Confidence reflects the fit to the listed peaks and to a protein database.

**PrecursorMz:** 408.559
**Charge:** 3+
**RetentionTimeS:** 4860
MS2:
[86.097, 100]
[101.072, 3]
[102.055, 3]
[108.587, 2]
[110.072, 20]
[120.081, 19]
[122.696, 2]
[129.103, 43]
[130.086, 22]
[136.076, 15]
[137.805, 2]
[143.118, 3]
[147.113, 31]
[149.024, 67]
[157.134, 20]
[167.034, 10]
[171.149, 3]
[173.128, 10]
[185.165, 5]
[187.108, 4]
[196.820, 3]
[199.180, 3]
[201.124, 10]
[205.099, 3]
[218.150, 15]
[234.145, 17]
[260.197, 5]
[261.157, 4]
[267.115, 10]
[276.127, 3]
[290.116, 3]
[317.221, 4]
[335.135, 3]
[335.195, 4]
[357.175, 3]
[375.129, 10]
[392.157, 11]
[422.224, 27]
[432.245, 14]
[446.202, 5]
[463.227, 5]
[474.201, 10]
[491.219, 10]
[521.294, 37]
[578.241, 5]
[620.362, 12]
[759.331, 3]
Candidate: NGYGVIVVSTSK
Chance of being right: 99%
Modified residues: none | Measured neutral mass: 1222.655 Da
Annotated peaks:
m/z 86.097: imm. L/I
m/z 129.103: y1-H2O
m/z 130.086: y1-NH3
m/z 136.076: imm. Y
m/z 147.113: y1
m/z 187.108: int VS
m/z 234.145: y2
m/z 335.135: b3
m/z 335.195: y3
m/z 375.129: b4-NH3
m/z 392.157: b4
m/z 422.224: y4
m/z 474.201: b5-NH3
m/z 521.294: y5
m/z 620.362: y6

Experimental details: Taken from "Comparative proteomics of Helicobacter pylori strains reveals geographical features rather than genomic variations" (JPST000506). Experimental condition: organism: Helicobacter pylori. The digesting enzyme was trypsin.